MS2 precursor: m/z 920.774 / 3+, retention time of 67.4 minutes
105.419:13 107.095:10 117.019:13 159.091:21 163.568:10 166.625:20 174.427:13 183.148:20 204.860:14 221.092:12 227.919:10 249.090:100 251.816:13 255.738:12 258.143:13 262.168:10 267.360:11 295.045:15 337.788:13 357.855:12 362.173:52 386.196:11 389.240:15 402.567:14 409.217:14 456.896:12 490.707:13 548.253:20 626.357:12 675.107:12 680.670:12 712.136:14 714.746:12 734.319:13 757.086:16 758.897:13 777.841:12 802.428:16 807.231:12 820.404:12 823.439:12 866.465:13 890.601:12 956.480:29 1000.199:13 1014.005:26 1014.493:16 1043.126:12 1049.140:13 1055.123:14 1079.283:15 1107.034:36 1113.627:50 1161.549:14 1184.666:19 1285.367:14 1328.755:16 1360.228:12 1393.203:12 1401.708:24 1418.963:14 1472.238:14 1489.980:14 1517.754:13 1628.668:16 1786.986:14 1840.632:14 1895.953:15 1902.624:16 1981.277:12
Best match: M[Oxidation]TLWWDAPLNDGC[Carbamidomethyl]APITHYIIEK - 90%
Mods: oxidation on M1 and carbamidomethylation on C13 | Molecular formula: C126H186N30O36S2 | Intensity explained: 37% | Cleavages seen: 9 of 22 | Order not shown by the fragments: M1-T2, A7-D11, G12-C13, P15-I20, I21-K23
Fragment ions: 249.09: b2, 362.17: b3, 1113.63: y9, 1107.03: y19^2, 956.48: y17^2, 1014.01: y18^2, 1401.71: y12, 159.09: imm. W, 548.25: b4, 1184.67: y10, 389.24: y3, 258.14: y2-18, 734.32: b5, 221.09: a2

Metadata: The sample is from Homo sapiens. Protease for the digest: trypsin. Fragmentation | HCD.